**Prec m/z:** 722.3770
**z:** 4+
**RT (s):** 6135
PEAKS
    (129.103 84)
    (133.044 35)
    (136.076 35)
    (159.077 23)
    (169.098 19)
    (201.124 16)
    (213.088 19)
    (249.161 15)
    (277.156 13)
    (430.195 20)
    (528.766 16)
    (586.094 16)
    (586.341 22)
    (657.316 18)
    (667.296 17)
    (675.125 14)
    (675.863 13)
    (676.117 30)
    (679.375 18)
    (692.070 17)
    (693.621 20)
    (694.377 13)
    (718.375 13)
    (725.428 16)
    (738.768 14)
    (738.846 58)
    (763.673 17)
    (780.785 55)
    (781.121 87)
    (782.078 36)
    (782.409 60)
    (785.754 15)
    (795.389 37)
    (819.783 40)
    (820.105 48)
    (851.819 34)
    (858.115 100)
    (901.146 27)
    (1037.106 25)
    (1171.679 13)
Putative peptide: DAKDIPRIFQLLYAGEGEARRPGDQA
ID confidence: 0.90
Formula: C126H200N38O40; Monoisotopic mass: 2885.4784 Da; Precursor mass error: +0.2 ppm; Matched intensity: 43%; Backbone bonds with an ion: 9 of 25; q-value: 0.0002; Species: Trichoplusia ni; Stretches of unproven order: P6-L11, A14-E16, G17-A26
Fragment matches:
mz,ion
528.766,y10^2+
657.316,y13^2+ +AGE
738.846,y14^2+ +Y
795.389,y15^2+ +L
782.078,y21^3+
819.783,y22^3+ +I
858.115,y23^3+ +D
675.863,y24^4+ +K
693.621,y25^4+ +A
430.195,b4
159.077,a2
136.076,imm Y
676.117,y24^4+ isotope
782.409,y21^3+ isotope

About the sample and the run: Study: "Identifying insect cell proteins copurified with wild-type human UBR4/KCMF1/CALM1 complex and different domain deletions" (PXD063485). Species: Trichoplusia ni. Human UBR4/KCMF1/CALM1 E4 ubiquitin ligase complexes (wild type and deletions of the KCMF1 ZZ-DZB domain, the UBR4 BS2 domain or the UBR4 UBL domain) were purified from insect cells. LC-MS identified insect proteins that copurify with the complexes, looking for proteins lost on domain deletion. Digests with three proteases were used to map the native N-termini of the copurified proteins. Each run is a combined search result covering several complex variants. Recorded for this sample: strain: High Five cells; material: purified recombinant human UBR4/KCMF1/CALM1 complex with copurified insect proteins; extract: HisTrap affinity and size-exclusion purification. Proteolysis: Asp-N. MS/MS on Orbitrap Exploris 480, fragmentation by HCD.